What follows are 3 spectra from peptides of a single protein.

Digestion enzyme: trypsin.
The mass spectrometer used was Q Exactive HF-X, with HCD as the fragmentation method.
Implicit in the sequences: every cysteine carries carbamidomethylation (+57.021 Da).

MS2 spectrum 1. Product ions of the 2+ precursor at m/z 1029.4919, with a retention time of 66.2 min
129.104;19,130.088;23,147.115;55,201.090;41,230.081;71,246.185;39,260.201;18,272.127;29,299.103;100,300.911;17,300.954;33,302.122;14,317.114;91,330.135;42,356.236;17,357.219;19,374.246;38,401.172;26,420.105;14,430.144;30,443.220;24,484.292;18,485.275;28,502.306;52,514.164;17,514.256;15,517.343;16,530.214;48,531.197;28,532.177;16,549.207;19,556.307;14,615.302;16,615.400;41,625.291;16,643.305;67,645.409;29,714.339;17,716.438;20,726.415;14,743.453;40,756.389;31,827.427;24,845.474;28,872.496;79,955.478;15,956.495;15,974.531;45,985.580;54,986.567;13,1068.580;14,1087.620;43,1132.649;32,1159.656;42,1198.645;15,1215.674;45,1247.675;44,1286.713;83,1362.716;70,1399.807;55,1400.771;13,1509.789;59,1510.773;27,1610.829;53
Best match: DNSMTFDDFLEQLQQVK
Chance of being right: 99%
Peak labels:
129.104;19 = y1-H2O,130.088;23 = y1-NH3,147.115;55 = y1,201.090;41 = ?,230.081;71 = b2,246.185;39 = y2,260.201;18 = ?,272.127;29 = ?,299.103;100 = b3-H2O,300.911;17 = ?,300.954;33 = ?,302.122;14 = ?,317.114;91 = b3,330.135;42 = ?,356.236;17 = y3-H2O,357.219;19 = y3-NH3,374.246;38 = y3,401.172;26 = ?,420.105;14 = ?,430.144;30 = b4-H2O,443.220;24 = ?,484.292;18 = y8-H2O^2+,485.275;28 = y4-NH3,502.306;52 = y4,514.164;17 = ?,514.256;15 = ?,517.343;16 = ?,530.214;48 = ?,531.197;28 = b5-H2O,532.177;16 = b5-NH3,549.207;19 = b5,556.307;14 = ?,615.302;16 = ?,615.400;41 = ?,625.291;16 = ?,643.305;67 = ?,645.409;29 = ?,714.339;17 = ?,716.438;20 = ?,726.415;14 = ?,743.453;40 = y6,756.389;31 = ?,827.427;24 = ?,845.474;28 = ?,872.496;79 = y7,955.478;15 = ?,956.495;15 = ?,974.531;45 = ?,985.580;54 = y8,986.567;13 = ?,1068.580;14 = ?,1087.620;43 = ?,1132.649;32 = y9,1159.656;42 = ?,1198.645;15 = ?,1215.674;45 = ?,1247.675;44 = y10,1286.713;83 = ?,1362.716;70 = y11,1399.807;55 = ?,1400.771;13 = ?,1509.789;59 = y12,1510.773;27 = ?,1610.829;53 = y13

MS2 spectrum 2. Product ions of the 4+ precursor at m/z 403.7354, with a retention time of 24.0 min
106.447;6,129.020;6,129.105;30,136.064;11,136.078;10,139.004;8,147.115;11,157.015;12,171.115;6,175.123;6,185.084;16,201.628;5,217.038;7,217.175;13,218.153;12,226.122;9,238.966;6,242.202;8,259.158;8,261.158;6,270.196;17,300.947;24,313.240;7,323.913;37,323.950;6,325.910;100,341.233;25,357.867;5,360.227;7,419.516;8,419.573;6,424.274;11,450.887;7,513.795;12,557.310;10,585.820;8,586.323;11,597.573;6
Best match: RIATGSGRPVQEVNK
Chance of being right: 99%
Peak labels:
106.447;6 = ?,129.020;6 = ?,129.105;30 = y1-H2O,136.064;11 = ?,136.078;10 = ?,139.004;8 = ?,147.115;11 = y1,157.015;12 = ?,171.115;6 = ?,175.123;6 = ?,185.084;16 = ?,201.628;5 = ?,217.038;7 = ?,217.175;13 = ?,218.153;12 = ?,226.122;9 = ?,238.966;6 = ?,242.202;8 = a2,259.158;8 = ?,261.158;6 = y2,270.196;17 = b2,300.947;24 = ?,313.240;7 = a3,323.913;37 = ?,323.950;6 = ?,325.910;100 = ?,341.233;25 = b3,357.867;5 = ?,360.227;7 = y3,419.516;8 = ?,419.573;6 = ?,424.274;11 = b4-H2O,450.887;7 = ?,513.795;12 = y9^2+,557.310;10 = y10^2+,585.820;8 = y11^2+,586.323;11 = y11^2+ iso1,597.573;6 = ?

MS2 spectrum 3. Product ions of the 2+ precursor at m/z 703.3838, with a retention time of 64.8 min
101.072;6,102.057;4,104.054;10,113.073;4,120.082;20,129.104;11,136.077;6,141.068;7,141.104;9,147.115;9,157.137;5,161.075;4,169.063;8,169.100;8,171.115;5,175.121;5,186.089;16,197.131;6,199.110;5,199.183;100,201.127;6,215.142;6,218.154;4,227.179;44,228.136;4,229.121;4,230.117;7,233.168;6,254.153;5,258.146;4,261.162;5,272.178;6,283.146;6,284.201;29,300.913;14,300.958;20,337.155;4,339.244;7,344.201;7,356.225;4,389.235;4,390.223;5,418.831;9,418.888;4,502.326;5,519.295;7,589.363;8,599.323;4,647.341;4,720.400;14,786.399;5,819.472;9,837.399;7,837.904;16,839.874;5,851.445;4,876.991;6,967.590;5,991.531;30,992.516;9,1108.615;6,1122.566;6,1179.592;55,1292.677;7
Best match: ILGMGDVMSLIEK
Chance of being right: 99%
Peak labels:
101.072;6 = ?,102.057;4 = immonium E,104.054;10 = immonium M,113.073;4 = ?,120.082;20 = ?,129.104;11 = y1-H2O,136.077;6 = ?,141.068;7 = ?,141.104;9 = ?,147.115;9 = y1,157.137;5 = ?,161.075;4 = ?,169.063;8 = ?,169.100;8 = ?,171.115;5 = int. LG,175.121;5 = ?,186.089;16 = ?,197.131;6 = ?,199.110;5 = ?,199.183;100 = a2,201.127;6 = int. SL,215.142;6 = ?,218.154;4 = ?,227.179;44 = b2,228.136;4 = ?,229.121;4 = ?,230.117;7 = ?,233.168;6 = ?,254.153;5 = ?,258.146;4 = y2-H2O,261.162;5 = ?,272.178;6 = ?,283.146;6 = ?,284.201;29 = b3,300.913;14 = ?,300.958;20 = ?,337.155;4 = ?,339.244;7 = ?,344.201;7 = ?,356.225;4 = int. LIE,389.235;4 = ?,390.223;5 = ?,418.831;9 = ?,418.888;4 = ?,502.326;5 = y4,519.295;7 = ?,589.363;8 = y5,599.323;4 = ?,647.341;4 = ?,720.400;14 = y6,786.399;5 = ?,819.472;9 = y7,837.399;7 = ?,837.904;16 = ?,839.874;5 = ?,851.445;4 = ?,876.991;6 = ?,967.590;5 = ?,991.531;30 = y9,992.516;9 = ?,1108.615;6 = ?,1122.566;6 = y10,1179.592;55 = y11,1292.677;7 = y12

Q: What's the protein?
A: Signal recognition particle protein (ffh, A0A1D2K7G6, Brochothrix thermosphacta).

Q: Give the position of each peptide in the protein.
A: ILGMGDVMSLIEK (295-307), DNSMTFDDFLEQLQQVK (326-342), RIATGSGRPVQEVNK (401-415).

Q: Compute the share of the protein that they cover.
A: Coverage by residue: 45 of 454 (10%).